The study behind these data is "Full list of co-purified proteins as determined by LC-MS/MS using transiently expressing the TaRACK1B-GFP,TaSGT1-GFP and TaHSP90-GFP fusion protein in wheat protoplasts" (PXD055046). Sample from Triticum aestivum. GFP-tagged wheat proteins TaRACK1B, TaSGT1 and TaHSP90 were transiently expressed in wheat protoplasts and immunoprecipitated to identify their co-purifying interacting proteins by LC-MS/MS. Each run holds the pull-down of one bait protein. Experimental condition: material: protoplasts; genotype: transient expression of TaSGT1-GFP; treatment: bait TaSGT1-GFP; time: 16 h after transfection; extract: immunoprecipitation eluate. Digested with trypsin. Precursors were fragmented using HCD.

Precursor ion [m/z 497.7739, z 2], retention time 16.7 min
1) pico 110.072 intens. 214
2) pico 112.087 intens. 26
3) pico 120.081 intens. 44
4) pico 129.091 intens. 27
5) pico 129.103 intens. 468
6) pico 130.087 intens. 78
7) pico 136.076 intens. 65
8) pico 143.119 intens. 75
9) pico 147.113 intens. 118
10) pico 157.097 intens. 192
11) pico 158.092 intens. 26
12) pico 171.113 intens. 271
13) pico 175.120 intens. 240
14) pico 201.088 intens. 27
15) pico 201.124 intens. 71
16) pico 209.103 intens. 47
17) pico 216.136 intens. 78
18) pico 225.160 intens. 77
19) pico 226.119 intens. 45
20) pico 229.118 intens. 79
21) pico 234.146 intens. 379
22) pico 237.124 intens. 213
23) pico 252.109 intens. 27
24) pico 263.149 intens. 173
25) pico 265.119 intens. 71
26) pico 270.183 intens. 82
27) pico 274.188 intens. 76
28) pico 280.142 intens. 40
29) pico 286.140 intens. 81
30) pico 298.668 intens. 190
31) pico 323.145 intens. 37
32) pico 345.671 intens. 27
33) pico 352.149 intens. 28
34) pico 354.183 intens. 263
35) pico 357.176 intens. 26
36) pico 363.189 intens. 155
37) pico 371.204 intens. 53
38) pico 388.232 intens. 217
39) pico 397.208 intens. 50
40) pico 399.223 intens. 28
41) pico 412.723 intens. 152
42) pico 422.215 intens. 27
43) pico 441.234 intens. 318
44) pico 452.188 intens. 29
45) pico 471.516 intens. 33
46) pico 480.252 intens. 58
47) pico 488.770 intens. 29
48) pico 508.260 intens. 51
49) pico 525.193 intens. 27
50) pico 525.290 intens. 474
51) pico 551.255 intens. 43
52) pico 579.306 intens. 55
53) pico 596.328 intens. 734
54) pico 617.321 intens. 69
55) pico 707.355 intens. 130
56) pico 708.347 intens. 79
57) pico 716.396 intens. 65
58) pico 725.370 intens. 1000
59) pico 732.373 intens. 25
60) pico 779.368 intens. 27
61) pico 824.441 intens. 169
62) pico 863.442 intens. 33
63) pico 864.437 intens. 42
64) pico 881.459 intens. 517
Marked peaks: y1 175.120; y2 274.188; y3 388.232; y4 525.290; y4(2+) 263.149; y5 596.328; y5(2+) 298.668; y6 725.370; y6(2+) 363.189; y7 824.441; y7(2+) 412.723; y8 881.459; y8(2+) 441.234; b2 171.113; b3 270.183; b4 399.223; y1-NH3 158.092; y3-NH3 371.204; y4-NH3 508.260; y5-NH3 579.306; y6-H2O 707.355; y6-NH3 708.347; y6-H2O(2+) 354.183; y8-NH3 864.437; a2 143.119; prec-H2O(2+) 488.770; GV-CO internal 129.103; GV internal 157.097; EA internal 201.088; VE-CO internal 201.124; AH internal 209.103; VE internal 229.118; HN internal 252.109; GVE internal 286.140; AHN internal 323.145; GVEA internal 357.176; AHNV internal 422.215; EAHN internal 452.188; H immonium 110.072; R-NH3 immonium 112.087
Rank 1: LGVEAHNVR
Confidence: high, 99%
Modifications: none | Precursor mass error: -2.3 ppm | Share of listed intensity explained: 80% | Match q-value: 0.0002 | Observed mass: 993.533 Da